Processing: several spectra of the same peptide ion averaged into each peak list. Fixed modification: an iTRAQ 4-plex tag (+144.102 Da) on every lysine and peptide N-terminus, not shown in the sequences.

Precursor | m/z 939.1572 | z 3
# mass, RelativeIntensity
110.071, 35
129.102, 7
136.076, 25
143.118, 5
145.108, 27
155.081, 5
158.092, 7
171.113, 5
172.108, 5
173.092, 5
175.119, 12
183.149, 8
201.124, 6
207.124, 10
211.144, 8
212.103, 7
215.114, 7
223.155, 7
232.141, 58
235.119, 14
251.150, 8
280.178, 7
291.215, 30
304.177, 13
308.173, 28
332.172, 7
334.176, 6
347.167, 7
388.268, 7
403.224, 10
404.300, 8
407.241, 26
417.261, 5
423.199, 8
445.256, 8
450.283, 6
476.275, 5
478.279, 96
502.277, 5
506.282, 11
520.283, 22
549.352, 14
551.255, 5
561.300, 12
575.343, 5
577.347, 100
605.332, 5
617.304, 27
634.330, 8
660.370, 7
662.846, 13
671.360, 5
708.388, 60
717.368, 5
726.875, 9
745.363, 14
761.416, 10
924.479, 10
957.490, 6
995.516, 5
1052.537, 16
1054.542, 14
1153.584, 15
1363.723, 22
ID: YVAVMPPHIGDQPLTGAYTVTLDGR [99%]
Theoretical neutral mass: 2814.4496 Da
Matched intensity: 83%
Backbone bonds with an ion: 20 of 24
Order not shown by the fragments: I9-G10, P13-L14, T21-L22
Annotated peaks: imm H 110.071, imm Y 136.076, int VA-28 143.118, intact tag 145.108, y1-17 158.092, int VA 171.113, y1 175.119, int PL-28 183.149, int TV 201.124, int PH-28 207.124, int PL 211.144, y2-17 215.114, int HI-28 223.155, y2 232.141, int PH 235.119, int HI 251.150, a1 280.178, b1 308.173, int PPH 332.172, y3 347.167, b2 407.241, int HIGD 423.199, int PPHI 445.256, a3 450.283, b3 478.279, int PPHIG 502.277, b8(2+) 520.283, a4 549.352, y5 561.300, b4 577.347, b10(2+) 605.332, int PPHIGD 617.304, y6 660.370, b11(2+) 662.846, b5 708.388, b12(2+) 726.875, y7 761.416, y8 924.479, y18(2+) 957.490, y9 995.516, y10 1052.537, y20(2+) 1054.542, y11 1153.584, y13 1363.723

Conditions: The sample comes from Plasmodium falciparum. For these spectra the fragmentation method was HCD.